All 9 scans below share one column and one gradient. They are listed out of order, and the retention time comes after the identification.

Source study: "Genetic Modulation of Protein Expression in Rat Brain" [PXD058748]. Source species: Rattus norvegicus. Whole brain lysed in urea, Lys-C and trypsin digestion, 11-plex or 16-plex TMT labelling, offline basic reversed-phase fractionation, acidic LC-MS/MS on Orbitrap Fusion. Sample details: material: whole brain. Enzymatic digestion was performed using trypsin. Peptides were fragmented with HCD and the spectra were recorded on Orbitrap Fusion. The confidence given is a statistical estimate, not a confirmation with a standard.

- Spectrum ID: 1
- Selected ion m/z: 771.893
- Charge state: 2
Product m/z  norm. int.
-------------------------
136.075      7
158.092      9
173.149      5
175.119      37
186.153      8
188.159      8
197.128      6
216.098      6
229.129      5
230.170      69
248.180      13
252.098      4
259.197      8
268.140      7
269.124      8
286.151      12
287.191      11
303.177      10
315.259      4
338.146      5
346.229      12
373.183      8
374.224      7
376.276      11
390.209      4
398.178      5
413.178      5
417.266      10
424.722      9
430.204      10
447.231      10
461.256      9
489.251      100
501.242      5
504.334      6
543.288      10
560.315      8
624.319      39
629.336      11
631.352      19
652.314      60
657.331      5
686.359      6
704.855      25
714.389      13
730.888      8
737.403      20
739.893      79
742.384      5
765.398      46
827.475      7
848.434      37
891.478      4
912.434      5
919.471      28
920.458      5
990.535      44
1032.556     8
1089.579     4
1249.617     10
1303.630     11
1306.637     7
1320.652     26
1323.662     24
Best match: (tmt)-GSDYLM(ox)ALGSQR
How sure: confident, 99%
Identified fragments: imm Y 136.08; y(1)-NH3 158.09; y(1) 175.12; tag ion 230.17; a(1) 259.20; y(2)-NH3 286.15; b(1) 287.19; y(2) 303.18; a(2) 346.23; y(3)-NH3 373.18; b(2) 374.22; y(3) 390.21; y(4)-NH3 430.20; y(4) 447.23; a(3) 461.26; b(3) 489.25; y(5)-NH3 543.29; y(5) 560.32; a(4) 624.32; y(6) 631.35; b(4) 652.31; y(7)-CH4SO 714.39; a(5) 737.40; parent-CH4SO^2 739.89; b(5) 765.40; y(8)-CH4SO 827.48; b(6)-CH4SO 848.43; y(8) 891.48; b(6) 912.43; b(7)-CH4SO 919.47; y(9)-CH4SO 990.54; b(8)-CH4SO 1032.56; b(9)-CH4SO 1089.58
RT (min): 32.6

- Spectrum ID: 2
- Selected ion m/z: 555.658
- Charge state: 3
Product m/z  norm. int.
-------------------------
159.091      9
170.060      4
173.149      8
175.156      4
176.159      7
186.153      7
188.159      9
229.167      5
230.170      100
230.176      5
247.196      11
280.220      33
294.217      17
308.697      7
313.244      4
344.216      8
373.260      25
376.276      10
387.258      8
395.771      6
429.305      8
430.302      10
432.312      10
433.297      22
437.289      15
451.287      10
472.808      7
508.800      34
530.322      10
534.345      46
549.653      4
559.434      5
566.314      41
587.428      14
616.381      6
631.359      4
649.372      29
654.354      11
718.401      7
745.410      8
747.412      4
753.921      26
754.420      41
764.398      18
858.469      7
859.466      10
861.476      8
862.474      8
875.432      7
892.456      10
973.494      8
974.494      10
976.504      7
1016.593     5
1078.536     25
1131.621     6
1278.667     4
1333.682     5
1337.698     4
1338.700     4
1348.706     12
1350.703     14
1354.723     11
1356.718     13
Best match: (tmt)-K(tmt)WQDDTGK(tmt)
How sure: confident, 99%
Identified fragments: imm W 159.09; tag ion 230.17; b(1)^2 294.22; y(1) 376.28; b(2)^2 387.26; y(2) 433.30; b(3)^2 451.29; b(4)^2 508.80; y(3) 534.35; parent-H2O^3 549.65; a(1) 559.43; b(5)^2 566.31; b(1) 587.43; y(4)-H2O 631.36; y(4) 649.37; y(5) 764.40; y(6)-NH3 875.43; y(6) 892.46; b(4) 1016.59; y(7) 1078.54; b(5) 1131.62
RT (min): 20.5

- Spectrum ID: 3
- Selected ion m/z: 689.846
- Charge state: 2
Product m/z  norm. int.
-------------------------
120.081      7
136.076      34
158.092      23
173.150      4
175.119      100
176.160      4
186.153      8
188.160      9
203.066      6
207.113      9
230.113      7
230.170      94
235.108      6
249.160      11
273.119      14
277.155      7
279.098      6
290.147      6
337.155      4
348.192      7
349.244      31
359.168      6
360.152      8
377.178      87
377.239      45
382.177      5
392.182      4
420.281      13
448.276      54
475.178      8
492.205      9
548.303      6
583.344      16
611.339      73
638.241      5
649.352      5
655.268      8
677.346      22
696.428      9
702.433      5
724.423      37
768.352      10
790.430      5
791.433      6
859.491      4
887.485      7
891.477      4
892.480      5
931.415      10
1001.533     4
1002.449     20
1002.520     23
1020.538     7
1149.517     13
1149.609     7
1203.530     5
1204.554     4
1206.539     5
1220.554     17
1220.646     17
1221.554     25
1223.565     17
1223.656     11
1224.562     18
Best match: (tmt)-FAYLYDSDR
How sure: confident, 99%
Identified fragments: imm F 120.08; imm Y 136.08; y(1)-NH3 158.09; y(1) 175.12; int. DS 203.07; int. AY-CO 207.11; tag ion 230.17; int. AY 235.11; int. YL-CO 249.16; y(2)-NH3 273.12; int. YL 277.16; int. YD 279.10; y(2) 290.15; int. AYL 348.19; a(1) 349.24; y(3)-H2O 359.17; y(3)-NH3 360.15; y(3) 377.18; b(1) 377.24; int. LYD 392.18; a(2) 420.28; b(2) 448.28; y(4)-NH3 475.18; y(4) 492.21; a(3) 583.34; b(3) 611.34; y(5)-NH3 638.24; y(5) 655.27; a(4) 696.43; b(4) 724.42; y(6) 768.35; a(5) 859.49; b(5) 887.49; y(7) 931.42; y(8) 1002.45; b(6) 1002.52
RT (min): 38.6

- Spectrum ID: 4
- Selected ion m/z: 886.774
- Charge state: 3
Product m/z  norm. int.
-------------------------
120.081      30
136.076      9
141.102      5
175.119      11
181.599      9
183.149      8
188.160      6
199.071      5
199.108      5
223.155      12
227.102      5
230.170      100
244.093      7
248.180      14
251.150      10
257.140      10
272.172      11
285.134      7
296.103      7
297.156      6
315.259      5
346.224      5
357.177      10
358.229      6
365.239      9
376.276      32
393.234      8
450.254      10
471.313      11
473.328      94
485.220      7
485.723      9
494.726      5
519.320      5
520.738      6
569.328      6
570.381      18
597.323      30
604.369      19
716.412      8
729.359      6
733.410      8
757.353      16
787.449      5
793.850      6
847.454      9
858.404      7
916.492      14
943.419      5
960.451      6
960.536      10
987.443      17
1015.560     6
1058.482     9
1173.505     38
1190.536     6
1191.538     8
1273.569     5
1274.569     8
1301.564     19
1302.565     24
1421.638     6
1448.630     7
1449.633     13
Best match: (tmt)-YGFC(cam)ETADQFHILNEMPK(tmt)
How sure: confident, 99%
Identified fragments: imm F 120.08; imm Y 136.08; int. HI-CO 223.16; tag ion 230.17; int. DQ 244.09; int. HI 251.15; int. FH-CO 257.14; int. FH 285.13; int. LNE 357.18; a(1) 365.24; y(1) 376.28; b(1) 393.23; b(2) 450.25; y(2) 473.33; a(3) 569.33; b(3) 597.32; y(3) 604.37; a(4) 729.36; y(4) 733.41; b(4) 757.35; y(5) 847.45; y(6) 960.54; b(6) 987.44; b(7) 1058.48; b(8) 1173.51; a(9) 1273.57; a(9) 13C 1274.57; b(9) 1301.56; b(9) 13C 1302.57; b(10) 1448.63; b(10) 13C 1449.63
RT (min): 50.1

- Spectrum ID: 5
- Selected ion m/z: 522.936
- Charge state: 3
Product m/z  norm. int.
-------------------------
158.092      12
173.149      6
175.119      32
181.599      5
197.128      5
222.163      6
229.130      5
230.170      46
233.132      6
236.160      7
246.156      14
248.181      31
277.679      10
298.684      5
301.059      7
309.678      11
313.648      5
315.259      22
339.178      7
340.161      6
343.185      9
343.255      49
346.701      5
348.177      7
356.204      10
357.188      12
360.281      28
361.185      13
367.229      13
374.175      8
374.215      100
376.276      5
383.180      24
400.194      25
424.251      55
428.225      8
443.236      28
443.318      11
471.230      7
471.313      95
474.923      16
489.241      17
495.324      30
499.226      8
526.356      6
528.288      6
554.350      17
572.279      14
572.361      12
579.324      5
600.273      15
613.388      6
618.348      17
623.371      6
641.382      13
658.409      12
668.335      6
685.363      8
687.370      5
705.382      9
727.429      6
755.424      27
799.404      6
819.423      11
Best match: (tmt)-IQM(ox)SNLM(ox)NQAR
How sure: confident, 99%
Identified fragments: y(1)-NH3 158.09; y(1) 175.12; y(2)-NH3 229.13; tag ion 230.17; y(2) 246.16; a(1) 315.26; b(1) 343.26; y(3)-H2O 356.20; y(3)-NH3 357.19; y(3) 374.22; a(2) 443.32; y(4)-NH3 471.23; b(2) 471.31; b(3)-CH4SO 554.35; b(3) 618.35; b(4)-CH4SO 641.38; b(4)-H2O 687.37; b(4) 705.38; b(5)-CH4SO 755.42; b(5) 819.42
RT (min): 12.8

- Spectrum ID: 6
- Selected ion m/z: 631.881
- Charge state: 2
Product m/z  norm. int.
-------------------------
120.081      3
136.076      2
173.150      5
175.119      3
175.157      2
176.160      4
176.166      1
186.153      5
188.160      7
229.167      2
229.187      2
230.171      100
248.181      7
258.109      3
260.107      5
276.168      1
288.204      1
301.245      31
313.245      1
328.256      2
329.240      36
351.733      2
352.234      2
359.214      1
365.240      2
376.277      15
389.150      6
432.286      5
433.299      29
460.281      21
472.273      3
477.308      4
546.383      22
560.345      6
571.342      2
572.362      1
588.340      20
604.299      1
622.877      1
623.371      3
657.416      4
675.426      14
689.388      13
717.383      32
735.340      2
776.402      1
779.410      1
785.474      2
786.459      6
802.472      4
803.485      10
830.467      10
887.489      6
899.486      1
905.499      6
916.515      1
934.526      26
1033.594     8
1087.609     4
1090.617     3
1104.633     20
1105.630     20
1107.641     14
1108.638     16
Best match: (tmt)-VMQELGK(tmt)
How sure: confident, 99%
Identified fragments: tag ion 230.17; int. QE 258.11; int. MQ 260.11; a(1) 301.25; b(1) 329.24; y(1) 376.28; int. MQE 389.15; a(2) 432.29; y(2) 433.30; b(2) 460.28; y(3) 546.38; a(3) 560.35; b(3) 588.34; parent-H2O^2 622.88; parent-NH3^2 623.37; y(4)-H2O 657.42; y(4) 675.43; a(4) 689.39; b(4) 717.38; y(5)-H2O 785.47; y(5)-NH3 786.46; a(5) 802.47; y(5) 803.49; b(5) 830.47; b(6) 887.49; y(6)-H2O 916.52; y(6) 934.53
RT (min): 31.9

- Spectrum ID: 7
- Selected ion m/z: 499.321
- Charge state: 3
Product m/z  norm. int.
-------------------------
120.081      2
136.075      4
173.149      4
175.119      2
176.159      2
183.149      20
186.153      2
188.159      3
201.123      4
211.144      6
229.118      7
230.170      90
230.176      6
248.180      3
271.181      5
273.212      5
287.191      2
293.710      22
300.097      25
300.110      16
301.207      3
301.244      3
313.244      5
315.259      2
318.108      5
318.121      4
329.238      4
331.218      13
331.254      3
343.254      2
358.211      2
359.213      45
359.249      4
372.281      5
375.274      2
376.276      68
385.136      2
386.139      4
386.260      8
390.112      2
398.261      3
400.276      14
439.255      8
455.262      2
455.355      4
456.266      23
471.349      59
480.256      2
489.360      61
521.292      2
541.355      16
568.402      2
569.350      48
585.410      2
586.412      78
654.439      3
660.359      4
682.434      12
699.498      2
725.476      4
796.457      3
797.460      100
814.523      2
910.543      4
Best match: (tmt)-EPILDLPLK(tmt)
How sure: confident, 99%
Identified fragments: int. PI-CO 183.15; int. LD-CO 201.12; int. PI 211.14; int. LD 229.12; tag ion 230.17; y(3)^2 293.71; a(1) 331.22; b(1) 359.21; y(1)-NH3 359.25; y(1) 376.28; int. PILD 439.26; b(2) 456.27; y(2)-H2O 471.35; y(2) 489.36; a(3) 541.36; y(3)-H2O 568.40; b(3) 569.35; y(3) 586.41; a(4) 654.44; b(4) 682.43; y(4) 699.50; b(5) 797.46; y(5) 814.52; b(6) 910.54
RT (min): 49.5

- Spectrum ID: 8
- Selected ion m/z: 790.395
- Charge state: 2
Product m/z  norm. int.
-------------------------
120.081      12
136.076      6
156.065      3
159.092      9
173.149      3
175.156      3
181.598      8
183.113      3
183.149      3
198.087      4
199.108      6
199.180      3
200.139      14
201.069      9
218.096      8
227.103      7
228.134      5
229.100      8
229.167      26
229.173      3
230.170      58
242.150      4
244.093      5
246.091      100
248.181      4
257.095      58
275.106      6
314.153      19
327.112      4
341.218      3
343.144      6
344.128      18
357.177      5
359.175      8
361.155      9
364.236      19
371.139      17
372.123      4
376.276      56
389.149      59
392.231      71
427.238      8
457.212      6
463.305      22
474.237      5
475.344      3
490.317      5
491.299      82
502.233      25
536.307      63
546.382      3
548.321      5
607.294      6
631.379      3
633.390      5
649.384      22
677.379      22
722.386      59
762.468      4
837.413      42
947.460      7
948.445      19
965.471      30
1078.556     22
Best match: (ac)-TMNLLQDWC(cam)K(tmt)
How sure: confident, 99%
Identified fragments: imm W 159.09; int. NL-CO 200.14; int. MN-CO 218.10; int. NL 228.13; tag ion 230.17; int. LQ 242.15; int. QD 244.09; int. MN 246.09; b(2)-H2O 257.10; b(2) 275.11; int. NLL 341.22; int. LQD 357.18; int. MNL 359.18; a(3) 361.16; b(3)-H2O 371.14; b(3)-NH3 372.12; y(1) 376.28; b(3) 389.15; y(5)-H2O^2 474.24; b(4) 502.23; y(2) 536.31; y(3) 722.39; y(4) 837.41; y(5)-H2O 947.46; y(5)-NH3 948.45; y(5) 965.47; y(6) 1078.56
RT (min): 59.4

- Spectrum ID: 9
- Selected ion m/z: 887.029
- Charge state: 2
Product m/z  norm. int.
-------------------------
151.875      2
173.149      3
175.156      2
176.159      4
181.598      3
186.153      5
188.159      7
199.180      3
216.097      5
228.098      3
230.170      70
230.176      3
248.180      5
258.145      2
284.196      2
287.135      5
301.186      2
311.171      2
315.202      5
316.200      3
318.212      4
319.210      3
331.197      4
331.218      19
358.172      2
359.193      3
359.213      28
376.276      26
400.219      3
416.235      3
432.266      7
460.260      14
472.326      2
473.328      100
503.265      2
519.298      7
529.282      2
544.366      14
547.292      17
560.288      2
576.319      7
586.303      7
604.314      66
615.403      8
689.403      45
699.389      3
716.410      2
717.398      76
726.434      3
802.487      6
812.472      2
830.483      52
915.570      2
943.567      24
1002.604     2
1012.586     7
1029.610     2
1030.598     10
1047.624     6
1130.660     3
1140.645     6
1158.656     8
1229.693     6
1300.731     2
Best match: (tmt)-ETSGIILSQAAPK(tmt)
How sure: confident, 99%
Identified fragments: int. SQ 216.10; tag ion 230.17; int. SGI 258.15; int. GII 284.20; int. SQA 287.14; a(1) 331.22; int. SQAA 358.17; int. TSGI 359.19; b(1) 359.21; y(1) 376.28; int. LSQA 400.22; a(2) 432.27; b(2) 460.26; y(2) 473.33; a(3) 519.30; b(3)-H2O 529.28; y(3) 544.37; b(3) 547.29; a(4) 576.32; b(4)-H2O 586.30; b(4) 604.31; y(4) 615.40; a(5) 689.40; b(5)-H2O 699.39; b(5) 717.40; y(5)-NH3 726.43; a(6) 802.49; b(6)-H2O 812.47; b(6) 830.48; a(7) 915.57; b(7) 943.57; a(8) 1002.60; b(8)-H2O 1012.59; b(8) 1030.60; a(9) 1130.66; b(9)-H2O 1140.65; b(9) 1158.66; b(10) 1229.69; b(11) 1300.73
RT (min): 32.9